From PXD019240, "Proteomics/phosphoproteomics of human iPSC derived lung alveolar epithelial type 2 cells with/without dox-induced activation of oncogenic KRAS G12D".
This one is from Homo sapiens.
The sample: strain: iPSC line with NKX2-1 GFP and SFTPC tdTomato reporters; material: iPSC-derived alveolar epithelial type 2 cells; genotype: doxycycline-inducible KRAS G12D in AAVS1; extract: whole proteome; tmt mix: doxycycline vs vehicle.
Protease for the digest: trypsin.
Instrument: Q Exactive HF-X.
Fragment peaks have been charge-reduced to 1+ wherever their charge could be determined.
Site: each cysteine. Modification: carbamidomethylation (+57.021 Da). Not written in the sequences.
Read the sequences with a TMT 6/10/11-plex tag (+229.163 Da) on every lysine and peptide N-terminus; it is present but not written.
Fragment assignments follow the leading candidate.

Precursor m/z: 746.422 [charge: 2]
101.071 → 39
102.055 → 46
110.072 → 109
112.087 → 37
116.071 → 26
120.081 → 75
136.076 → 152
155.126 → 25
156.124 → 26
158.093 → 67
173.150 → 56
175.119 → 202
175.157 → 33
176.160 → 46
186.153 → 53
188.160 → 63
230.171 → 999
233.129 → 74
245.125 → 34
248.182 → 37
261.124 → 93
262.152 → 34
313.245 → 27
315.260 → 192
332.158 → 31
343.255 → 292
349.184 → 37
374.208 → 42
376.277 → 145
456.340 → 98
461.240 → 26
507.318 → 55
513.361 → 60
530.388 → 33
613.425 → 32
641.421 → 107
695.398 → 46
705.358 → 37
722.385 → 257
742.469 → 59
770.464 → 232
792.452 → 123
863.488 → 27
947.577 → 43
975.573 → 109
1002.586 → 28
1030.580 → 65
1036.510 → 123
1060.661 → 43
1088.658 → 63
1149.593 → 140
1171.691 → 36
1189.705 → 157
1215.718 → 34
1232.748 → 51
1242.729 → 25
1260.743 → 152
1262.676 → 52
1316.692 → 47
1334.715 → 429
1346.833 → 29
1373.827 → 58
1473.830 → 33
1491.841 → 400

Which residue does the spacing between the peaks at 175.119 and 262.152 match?
Peak-to-peak difference 87.033; matches serine (S), residue mass 87.032.

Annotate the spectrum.
230.171	cleaved tag
1491.841	p
343.255	b1
722.385	y6
770.464	b5
175.119	y1
315.260	a1
136.076	immonium Y
1149.593	y10
1036.510	y9
641.421	b4
456.340	b2
158.093	y1-NH3
1030.580	b7
513.361	b3
742.469	a5
102.055	immonium E
374.208	int(PYL)
101.071	immonium Q
112.087	immonium R-NH3
349.184	y3
705.358	y6-NH3
245.125	y2-NH3
262.152	y2
613.425	a4
332.158	y3-NH3
1002.586	a7
461.240	int(PYLS)

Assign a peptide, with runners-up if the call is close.
LLGQEPYLSSR
P(correct): 0.99
Other candidates: none in contention

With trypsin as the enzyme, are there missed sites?
The peptide contains none.

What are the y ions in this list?
y1, y2, y3, y6, y9 and y10.